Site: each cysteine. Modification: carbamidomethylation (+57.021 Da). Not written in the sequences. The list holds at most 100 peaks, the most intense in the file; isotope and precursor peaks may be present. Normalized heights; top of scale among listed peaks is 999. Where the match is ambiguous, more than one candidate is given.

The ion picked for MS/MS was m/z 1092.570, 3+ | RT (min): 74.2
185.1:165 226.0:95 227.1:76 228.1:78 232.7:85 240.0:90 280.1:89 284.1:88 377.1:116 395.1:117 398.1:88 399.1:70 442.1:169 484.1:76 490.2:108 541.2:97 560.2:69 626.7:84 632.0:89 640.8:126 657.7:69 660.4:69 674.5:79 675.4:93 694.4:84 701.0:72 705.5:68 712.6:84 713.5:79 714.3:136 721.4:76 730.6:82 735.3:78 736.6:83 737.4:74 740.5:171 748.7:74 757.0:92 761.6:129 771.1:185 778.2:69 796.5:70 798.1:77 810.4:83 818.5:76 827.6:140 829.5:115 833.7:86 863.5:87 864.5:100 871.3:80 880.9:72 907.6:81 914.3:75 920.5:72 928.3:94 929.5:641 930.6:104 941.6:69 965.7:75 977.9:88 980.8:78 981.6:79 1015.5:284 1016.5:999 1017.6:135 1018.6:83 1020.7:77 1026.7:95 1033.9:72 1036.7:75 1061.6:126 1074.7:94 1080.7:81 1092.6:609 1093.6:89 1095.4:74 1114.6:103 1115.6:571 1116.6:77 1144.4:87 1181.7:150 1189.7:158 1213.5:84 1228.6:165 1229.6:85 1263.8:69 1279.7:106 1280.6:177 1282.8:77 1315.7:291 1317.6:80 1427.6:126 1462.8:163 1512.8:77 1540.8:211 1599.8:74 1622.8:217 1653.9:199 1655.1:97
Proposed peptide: LR[Label:13C(6)15N(4)]PLSYPQTDVFLICFSLVSPASFENVR[Label:13C(6)15N(4)], probability 99%
Formula: C138[13C]12H231N29[15N]8O42S
Explained intensity: 49%
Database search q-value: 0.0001
Measured neutral mass: 3274.688 Da
Residues whose order the peaks leave open: L1-P3, S5-Y6, P7-D10, P21-S23, F24-E25
Peak identities: 185.1 y1; 284.1 y2; 398.1 y3; 674.5 y5; 929.5 y8; 1016.5 y9; 1115.6 y10; 1228.6 y11; 1315.7 y12; 1462.8 y13; 1622.8 y14; 377.1 b3; 490.2 b4; 740.5 b6; 1181.7 b10; 1280.6 b11; 640.8 b11^2+; 1427.6 b12; 714.3 b12^2+; 1540.8 b13; 771.1 b13^2+; 1653.9 b14; 827.6 b14^2+; 907.6 b15^2+; 818.5 b14-H2O^2+; 1015.5 b17-H2O^2+; 1512.8 a13; 930.6 y8 isotope; 1017.6 y9 isotope; 1116.6 y10 isotope; 1229.6 y11 isotope

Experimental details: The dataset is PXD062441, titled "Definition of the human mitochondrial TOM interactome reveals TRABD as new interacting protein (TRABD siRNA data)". Sampled organism(s): Homo sapiens. Sample details: strain: HEK293 Flp-In T-REx; material: whole cell lysate; medium: SILAC DMEM high glucose with 10% dialyzed FBS; time: 72 h after siRNA transfection; silac mix: TRABD siRNA versus non-targeting siRNA. Enzyme: trypsin. Instrument: Orbitrap Ascend, HCD. Low-resolution MS/MS; allow 0.5 m/z on fragment masses.